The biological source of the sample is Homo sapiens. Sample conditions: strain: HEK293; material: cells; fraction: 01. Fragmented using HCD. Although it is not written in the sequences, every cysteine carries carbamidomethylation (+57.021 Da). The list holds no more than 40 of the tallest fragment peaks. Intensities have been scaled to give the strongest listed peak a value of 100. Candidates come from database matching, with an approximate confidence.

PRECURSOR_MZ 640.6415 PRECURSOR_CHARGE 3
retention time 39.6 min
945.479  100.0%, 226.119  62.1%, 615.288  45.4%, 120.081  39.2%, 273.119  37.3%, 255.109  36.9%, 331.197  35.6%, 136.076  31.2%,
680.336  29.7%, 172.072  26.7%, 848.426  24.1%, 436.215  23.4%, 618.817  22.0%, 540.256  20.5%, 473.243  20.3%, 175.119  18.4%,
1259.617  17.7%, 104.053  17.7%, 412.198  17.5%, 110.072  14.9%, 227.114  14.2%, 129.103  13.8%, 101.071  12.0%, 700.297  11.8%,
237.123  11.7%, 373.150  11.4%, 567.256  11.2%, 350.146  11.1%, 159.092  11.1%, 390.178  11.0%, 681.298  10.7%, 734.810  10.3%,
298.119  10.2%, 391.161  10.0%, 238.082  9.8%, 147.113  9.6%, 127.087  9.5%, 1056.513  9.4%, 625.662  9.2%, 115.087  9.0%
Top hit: GNTYPQWQPPAPHDPSK
Confidence in the match: 99%
Runners-up: none
Precursor error: +3.4 ppm | Bonds covered: 8 of 16 | Organism: Homo sapiens | Neutral mass: 1918.903 Da | Stretches of unproven order: G1-N2, Y4-Q6, W7-Q8, P10-A11, P12-D14, P15-S16
Ion assignments: {"Imm-Q": 101.071, "Imm-H": 110.072, "y1-H2O": 129.103, "Imm-Y": 136.076, "y1": 147.113, "Imm-W": 159.092, "b2": 172.072, "int PQ": 226.119, "b3-H2O": 255.109, "b3": 273.119, "y3": 331.197, "int PHD": 350.146, "int PQW": 412.198, "y9(2+)": 473.243, "int PQWQ": 540.256, "int PPAPHD": 615.288, "y6": 680.336, "y8": 848.426, "y9": 945.479, "y10-NH3": 1056.513, "y11": 1259.617}